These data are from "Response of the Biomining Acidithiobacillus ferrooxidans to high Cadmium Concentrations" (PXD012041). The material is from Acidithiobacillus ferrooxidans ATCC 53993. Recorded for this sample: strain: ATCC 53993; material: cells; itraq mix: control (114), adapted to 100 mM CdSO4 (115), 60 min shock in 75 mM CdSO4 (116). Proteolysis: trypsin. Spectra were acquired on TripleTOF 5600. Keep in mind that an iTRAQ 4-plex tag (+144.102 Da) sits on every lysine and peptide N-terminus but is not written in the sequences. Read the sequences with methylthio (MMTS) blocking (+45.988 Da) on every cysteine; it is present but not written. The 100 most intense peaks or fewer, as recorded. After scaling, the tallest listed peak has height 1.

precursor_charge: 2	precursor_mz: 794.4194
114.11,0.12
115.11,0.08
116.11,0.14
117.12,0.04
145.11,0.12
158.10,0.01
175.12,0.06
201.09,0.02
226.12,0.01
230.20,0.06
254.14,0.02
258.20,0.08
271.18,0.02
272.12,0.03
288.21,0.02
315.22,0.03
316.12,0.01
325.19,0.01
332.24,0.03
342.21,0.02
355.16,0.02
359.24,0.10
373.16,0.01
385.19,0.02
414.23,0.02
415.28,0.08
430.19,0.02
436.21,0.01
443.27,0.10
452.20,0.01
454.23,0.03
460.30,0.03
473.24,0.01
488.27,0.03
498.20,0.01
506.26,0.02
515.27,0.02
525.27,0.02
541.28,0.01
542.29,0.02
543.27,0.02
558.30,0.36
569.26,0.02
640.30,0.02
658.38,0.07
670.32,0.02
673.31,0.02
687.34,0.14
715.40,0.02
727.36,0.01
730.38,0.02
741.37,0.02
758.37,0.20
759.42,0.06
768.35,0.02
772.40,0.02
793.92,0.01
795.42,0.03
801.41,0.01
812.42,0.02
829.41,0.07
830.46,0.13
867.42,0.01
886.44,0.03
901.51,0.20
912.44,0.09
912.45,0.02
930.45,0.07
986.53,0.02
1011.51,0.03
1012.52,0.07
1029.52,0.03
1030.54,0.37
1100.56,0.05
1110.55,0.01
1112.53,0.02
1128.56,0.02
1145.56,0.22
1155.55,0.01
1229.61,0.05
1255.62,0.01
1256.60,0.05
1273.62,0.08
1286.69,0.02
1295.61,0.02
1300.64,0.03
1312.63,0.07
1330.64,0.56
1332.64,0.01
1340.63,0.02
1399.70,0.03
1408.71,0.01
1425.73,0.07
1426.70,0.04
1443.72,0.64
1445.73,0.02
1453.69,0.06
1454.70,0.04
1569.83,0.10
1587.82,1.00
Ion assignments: 175.12 is y1, 359.24 is y3, 488.27 is y4, 658.38 is y6, 759.42 is y7, 830.46 is y8, 901.51 is y9, 1030.54 is y10, 1145.56 is y11, 1273.62 is y12, 1330.64 is y13, 258.20 is b1, 315.22 is b2, 443.27 is b3, 558.30 is b4, 687.34 is b5, 758.37 is b6, 829.41 is b7, 930.45 is b8, 1029.52 is b9, 1100.56 is b10, 1229.61 is b11, 1300.64 is b12, 271.18 is y2-NH3, 342.21 is y3-NH3, 542.29 is y5-NH3, 1128.56 is y11-NH3, 1255.62 is y12-H2O, 1256.60 is y12-NH3, 1312.63 is y13-H2O, 541.28 is b4-NH3, 670.32 is b5-NH3, 912.45 is b8-H2O, 1011.51 is b9-H2O, 1012.52 is b9-NH3, 230.20 is a1, 415.28 is a3, 801.41 is a7, 1587.82 is prec, 201.09 is int. EA, 272.12 is int. EAA, 114.11 is tag reporter, 115.11 is tag reporter, 116.11 is tag reporter, 117.12 is tag reporter
Likeliest peptide: LGQDEAATVAEALR
How sure: 99%
Not ruled out: none close
Precursor error: -9.0 ppm | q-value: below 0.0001 | Protein match: Transaldolase (tal, A0A2W1K779) | Location: 112-125 | Order not shown by the fragments: none